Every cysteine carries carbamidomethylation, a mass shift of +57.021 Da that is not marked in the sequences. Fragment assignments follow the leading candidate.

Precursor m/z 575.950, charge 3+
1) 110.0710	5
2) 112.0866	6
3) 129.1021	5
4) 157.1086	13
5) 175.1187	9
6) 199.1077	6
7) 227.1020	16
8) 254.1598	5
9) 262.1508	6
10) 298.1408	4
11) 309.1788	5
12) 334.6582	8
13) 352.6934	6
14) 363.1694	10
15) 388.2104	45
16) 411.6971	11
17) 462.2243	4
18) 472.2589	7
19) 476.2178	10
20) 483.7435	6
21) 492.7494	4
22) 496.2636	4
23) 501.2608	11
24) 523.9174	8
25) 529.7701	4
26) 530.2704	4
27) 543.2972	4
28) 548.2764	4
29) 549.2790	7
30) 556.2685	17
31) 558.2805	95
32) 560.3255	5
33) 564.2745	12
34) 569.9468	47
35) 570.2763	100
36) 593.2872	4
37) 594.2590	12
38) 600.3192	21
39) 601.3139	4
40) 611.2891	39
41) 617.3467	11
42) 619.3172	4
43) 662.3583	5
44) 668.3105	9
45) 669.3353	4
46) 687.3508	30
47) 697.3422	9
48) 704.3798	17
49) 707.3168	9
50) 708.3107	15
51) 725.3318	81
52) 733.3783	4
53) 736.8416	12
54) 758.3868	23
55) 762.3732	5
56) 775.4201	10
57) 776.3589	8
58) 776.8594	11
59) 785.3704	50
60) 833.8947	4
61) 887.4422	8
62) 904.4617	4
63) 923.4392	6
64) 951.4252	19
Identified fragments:
- 570.28: p-NH3+++
- 558.28: y_12++
- 725.33: b_9+
- 785.37: y_18++
- 569.95: p-H2O+++
- 388.21: y_8++
- 611.29: b_7+
- 687.35: y_7-NH3+
- 758.39: y_8-NH3+
- 600.32: y_6-NH3+
- 951.43: b_11+
- 704.38: y_7+
- 227.10: internal PE
- 708.31: b_9-NH3+
- 157.11: y_1-H2O+
- 736.84: y_17++
- 594.26: b_7-NH3+
- 501.26: y_10++
- 411.70: b_10++
- 617.35: y_6+
- 776.86: y_18-NH3++
- 775.42: y_8+
- 476.22: b_11++
- 363.17: b_9++
- 175.12: y_1+
- 668.31: b_8+
- 707.32: b_9-H2O+
- 776.36: b_18++
- 334.66: b_8++
- 523.92: y_18+++
- 472.26: y_4-NH3+
- 549.28: y_12-H2O++
- 262.15: y_2+
- 352.69: y_7++
- 112.09: imm(R-NH3)
- 199.11: internal PE-CO
- 309.18: y_6++
- 560.33: y_5+
- 254.16: b_2+
- 530.27: y_11++ iso1
- 298.14: internal PEA
- 543.30: y_5-NH3+
- 904.46: y_9+
- 529.77: y_11++
- 496.26: b_6+
- 492.75: y_10-NH3++
Candidate: RPGGGADGGPEASGAARSR
Posterior probability: 99%
Mods: none
Theoretical neutral mass: 1724.8303 Da
Matched intensity: 88%
Bonds covered: 13 of 18
Observed mass: 1724.828 Da

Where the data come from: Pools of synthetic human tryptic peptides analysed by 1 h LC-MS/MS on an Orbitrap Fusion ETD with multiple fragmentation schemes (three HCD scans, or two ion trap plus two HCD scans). Sample details: run type: standard. How were the ions fragmented? By HCD. The peptides are synthetic standards.